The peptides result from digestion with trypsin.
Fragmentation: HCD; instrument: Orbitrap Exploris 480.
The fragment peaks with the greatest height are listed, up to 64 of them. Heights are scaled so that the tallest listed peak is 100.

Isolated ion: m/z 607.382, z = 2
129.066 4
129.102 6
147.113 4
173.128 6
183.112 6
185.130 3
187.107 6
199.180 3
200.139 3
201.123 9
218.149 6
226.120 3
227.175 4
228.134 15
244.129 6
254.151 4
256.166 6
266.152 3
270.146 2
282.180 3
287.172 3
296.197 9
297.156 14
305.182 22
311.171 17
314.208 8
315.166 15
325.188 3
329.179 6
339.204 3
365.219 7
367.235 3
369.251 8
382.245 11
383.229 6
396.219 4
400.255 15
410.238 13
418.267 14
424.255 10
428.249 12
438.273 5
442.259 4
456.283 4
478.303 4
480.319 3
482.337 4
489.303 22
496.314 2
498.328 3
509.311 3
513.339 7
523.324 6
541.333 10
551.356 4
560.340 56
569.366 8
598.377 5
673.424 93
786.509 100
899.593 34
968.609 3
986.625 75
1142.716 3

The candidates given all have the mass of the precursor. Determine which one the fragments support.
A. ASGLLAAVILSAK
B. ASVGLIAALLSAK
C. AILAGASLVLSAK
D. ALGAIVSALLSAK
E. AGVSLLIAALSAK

E

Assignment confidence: 99%
Assignments:
129.066	b2
129.102	y1-H2O
147.113	y1
185.130	int. IA
187.107	int. VS
199.180	int. LL-CO
200.139	a3
201.123	y2-NH3
218.149	y2
226.120	int. GVS-H2O
227.175	int. LL
228.134	b3
244.129	int. GVS
256.166	int. IAA
287.172	y3-H2O
296.197	int. SLL-H2O
297.156	b4-H2O
305.182	y3
314.208	int. SLL
315.166	b4
369.251	int. LIAA
400.255	y4-H2O
410.238	b5-H2O
418.267	y4
428.249	b5
489.303	y5
513.339	a6
523.324	b6-H2O
541.333	b6
560.340	y6
598.377	precursor-H2O^2
673.424	y7
786.509	y8
899.593	y9
968.609	y10-H2O
986.625	y10
1142.716	y12